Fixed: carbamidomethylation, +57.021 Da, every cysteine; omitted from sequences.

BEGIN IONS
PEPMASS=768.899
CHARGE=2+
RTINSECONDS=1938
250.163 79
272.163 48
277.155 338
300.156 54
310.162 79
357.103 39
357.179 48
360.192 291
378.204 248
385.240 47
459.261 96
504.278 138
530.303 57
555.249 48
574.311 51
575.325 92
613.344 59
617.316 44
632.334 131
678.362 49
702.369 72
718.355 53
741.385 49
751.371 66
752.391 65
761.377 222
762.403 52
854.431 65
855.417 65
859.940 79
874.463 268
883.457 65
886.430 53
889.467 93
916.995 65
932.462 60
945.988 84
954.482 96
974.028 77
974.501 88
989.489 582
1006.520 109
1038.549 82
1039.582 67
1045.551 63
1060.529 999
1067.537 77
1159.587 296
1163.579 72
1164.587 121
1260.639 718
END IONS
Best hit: YITVADLEQSLER
Assignment confidence: 0.99
PTMs: none
Elemental formula: C67H109N17O24
Calculated monoisotopic mass: 1535.7831 Da
Backbone bonds with an ion: 8 of 12
Protein match: VOC domain-containing protein (Q8VQX7)
Position in protein: 77-89
Organism: Myxococcus xanthus
Observed mass: 1535.783 Da
Stretches of unproven order: Y1-I2, S10-R13
Ions assigned: 1060.529 y9; 1260.639 y11; 989.489 y8; 277.155 b2; 1159.587 y10; 360.192 b3-H2O; 874.463 y7; 378.204 b3; 761.377 y6; 504.278 y4; 632.334 y5; 459.261 b4-H2O; 530.303 b5-H2O; 300.156 int(ADL); 678.362 y12-H2O^2

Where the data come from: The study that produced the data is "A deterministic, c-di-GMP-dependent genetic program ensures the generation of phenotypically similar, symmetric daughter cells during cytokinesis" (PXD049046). The sample was taken from Myxococcus xanthus. Conditions of this sample: material: cells; treatment: biotin 100 µM and cephalexin 35 µg/ml; time: 4 h; medium: 1% CTT liquid medium; extract: streptavidin enrichment of biotinylated proteins, on-bead tryptic digest. Proteolysis: trypsin. Setup: Orbitrap Exploris 480, HCD.